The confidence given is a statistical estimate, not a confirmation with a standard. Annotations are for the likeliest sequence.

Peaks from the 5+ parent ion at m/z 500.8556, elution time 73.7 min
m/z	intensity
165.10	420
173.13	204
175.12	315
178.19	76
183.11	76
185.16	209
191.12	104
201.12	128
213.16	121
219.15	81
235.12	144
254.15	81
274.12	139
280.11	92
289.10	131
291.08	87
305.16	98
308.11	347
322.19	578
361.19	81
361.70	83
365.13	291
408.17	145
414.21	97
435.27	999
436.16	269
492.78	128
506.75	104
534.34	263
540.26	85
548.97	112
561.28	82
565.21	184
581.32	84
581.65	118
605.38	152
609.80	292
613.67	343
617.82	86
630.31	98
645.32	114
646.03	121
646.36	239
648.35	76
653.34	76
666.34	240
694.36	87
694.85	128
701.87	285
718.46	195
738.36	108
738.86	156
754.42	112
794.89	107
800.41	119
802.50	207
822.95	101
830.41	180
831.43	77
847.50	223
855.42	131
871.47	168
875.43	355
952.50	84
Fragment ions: 175.12 y1 +R, 322.19 y2 +F, 435.27 y3 +L, 534.34 y4 +V, 605.38 y5 +A, 718.46 y6 +L, 847.50 y7 +E, 492.78 y8^2+ +H, 648.35 y11^2+ +SSH, 754.42 y13^2+ +LV, 822.95 y14^2+ +H, 548.97 y14^3+, 871.47 y15^2+ +P, 581.32 y15^3+, 613.67 y16^3+ +P, 646.03 y17^3+ +P, 308.11 b2 +FC(+57.02), 365.13 b3 +G, 436.16 b4 +A, 565.21 b5 +E, 305.16 y2-NH3, 280.11 a2, 408.17 a4, 185.16 int LV-CO, 213.16 int LV, 235.12 int PH, 289.10 int C(+57.02)GA, 581.65 y15^3+ isotope, 646.36 y17^3+ isotope
Sequence: FC(+57.02)GAEPPPHLVSSHHELAVLFR
Confidence in the match: secure
Mods: carbamidomethylation on C2; Chemical formula: C114H170N32O30S; Monoisotopic mass: 2499.2481 Da; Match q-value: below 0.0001; From protein: Membrane frizzled-related protein (MFRP, Q9BY79); Location: 376-397; Organism: Homo sapiens; Neutral mass: 2499.242 Da

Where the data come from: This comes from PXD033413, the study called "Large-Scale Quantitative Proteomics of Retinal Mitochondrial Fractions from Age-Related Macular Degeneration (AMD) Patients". The sample derives from Homo sapiens. Conditions of this sample: material: retinal pigment epithelium, organelle-enriched fraction; clinical group: early AMD (Minnesota Grading System stage 2). Cleaved with trypsin. Which instrument? Orbitrap Fusion Lumos.